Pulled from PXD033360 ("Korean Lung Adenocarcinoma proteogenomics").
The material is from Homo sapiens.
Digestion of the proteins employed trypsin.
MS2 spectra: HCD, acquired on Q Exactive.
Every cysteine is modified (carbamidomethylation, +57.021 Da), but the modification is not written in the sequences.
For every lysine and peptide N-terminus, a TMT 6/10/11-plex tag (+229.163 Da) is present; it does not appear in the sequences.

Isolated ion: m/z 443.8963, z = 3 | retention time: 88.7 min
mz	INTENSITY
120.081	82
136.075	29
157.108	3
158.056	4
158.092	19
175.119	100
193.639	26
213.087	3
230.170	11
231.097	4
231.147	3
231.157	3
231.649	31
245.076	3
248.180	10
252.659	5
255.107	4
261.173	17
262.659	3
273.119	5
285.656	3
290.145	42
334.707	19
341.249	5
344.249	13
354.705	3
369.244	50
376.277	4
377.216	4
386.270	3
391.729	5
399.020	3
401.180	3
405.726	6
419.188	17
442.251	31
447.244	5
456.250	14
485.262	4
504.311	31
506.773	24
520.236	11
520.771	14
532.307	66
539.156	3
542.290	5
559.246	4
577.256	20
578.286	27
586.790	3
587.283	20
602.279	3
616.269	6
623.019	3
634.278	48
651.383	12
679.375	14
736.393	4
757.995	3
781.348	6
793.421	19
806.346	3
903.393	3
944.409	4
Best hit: RYFGGTEDR
Confidence in the match: secure
Chemical formula: C55[13C]4H89N16[15N]O18
Explained intensity: 65%
Backbone bonds with an ion: 8 of 8
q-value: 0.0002
Protein's organism: Homo sapiens
Order not shown by the fragments: none
Marked peaks:
120.081	imm F
136.075	imm Y
157.108	y1-H2O
158.092	y1-NH3
175.119	y1
193.639	b1^2
213.087	internal TE-H2O
230.170	tag ion
231.097	internal TE
245.076	internal ED
273.119	y2-NH3
290.145	y2
377.216	b4^2
386.270	b1
401.180	y3-H2O
405.726	b5^2
419.188	y3
447.244	b6-H2O^2
456.250	b6^2
520.236	y4
520.771	b7^2
532.307	b2-NH3
559.246	y5-H2O
577.256	y5
578.286	b8^2
616.269	y6-H2O
634.278	y6
679.375	b3-NH3
736.393	b4-NH3
781.348	y7
793.421	b5-NH3
944.409	y8